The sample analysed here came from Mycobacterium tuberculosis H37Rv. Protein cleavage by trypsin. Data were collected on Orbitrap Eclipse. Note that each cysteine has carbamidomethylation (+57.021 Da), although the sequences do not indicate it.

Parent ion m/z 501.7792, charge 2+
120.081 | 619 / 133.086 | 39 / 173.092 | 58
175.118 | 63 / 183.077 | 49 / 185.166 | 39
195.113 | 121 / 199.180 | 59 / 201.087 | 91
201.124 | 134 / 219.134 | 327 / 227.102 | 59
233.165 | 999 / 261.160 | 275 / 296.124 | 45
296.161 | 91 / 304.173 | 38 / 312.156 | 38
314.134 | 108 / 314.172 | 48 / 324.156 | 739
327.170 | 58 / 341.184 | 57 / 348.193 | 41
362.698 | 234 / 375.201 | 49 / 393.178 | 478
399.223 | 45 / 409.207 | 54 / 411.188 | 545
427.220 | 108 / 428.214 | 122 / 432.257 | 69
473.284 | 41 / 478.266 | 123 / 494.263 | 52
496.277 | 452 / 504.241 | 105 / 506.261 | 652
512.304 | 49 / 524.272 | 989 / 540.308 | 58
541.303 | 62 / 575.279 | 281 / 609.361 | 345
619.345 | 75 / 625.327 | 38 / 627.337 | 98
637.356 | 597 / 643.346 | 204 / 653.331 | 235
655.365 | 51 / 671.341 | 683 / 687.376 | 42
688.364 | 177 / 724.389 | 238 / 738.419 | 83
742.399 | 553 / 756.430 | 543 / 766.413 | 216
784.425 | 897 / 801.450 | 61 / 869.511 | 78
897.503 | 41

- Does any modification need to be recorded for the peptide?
  No modification to report.

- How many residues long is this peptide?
  A total of 9 residues.

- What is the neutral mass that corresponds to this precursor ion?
  1001.544 Da, obtained as 2 × (m/z − 1.00728).

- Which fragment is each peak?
  233.17 is a2+; 524.27 is int PPESL; 784.43 is b7+; 324.16 is int PPE; 671.34 is b6+; 120.08 is imm F; 637.36 is int PPESLL; 742.40 is y7+; 411.19 is int PPES; 756.43 is a7+; 219.13 is y2+; 261.16 is b2+; 724.39 is y7-H2O+; 653.33 is b6-H2O+; 766.41 is b7-H2O+; 643.35 is a6+; 201.12 is y2-H2O+; 314.13 is int PES; 427.22 is int PESL; 627.34 is y6-H2O+; 869.51 is a8+; 296.12 is int PES-H2O; 897.50 is b8+

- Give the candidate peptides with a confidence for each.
  FLPPESLLS - almost certain
Likely interfering peptide: EALLAEAER, 2+, precursor 501.27. Ions: 175.12 is y1+; 201.09 is b2+; 314.17 is b3+; 375.20 is y3+; 504.24 is y4+; 575.28 is y5+; 688.36 is y6+; 801.45 is y7+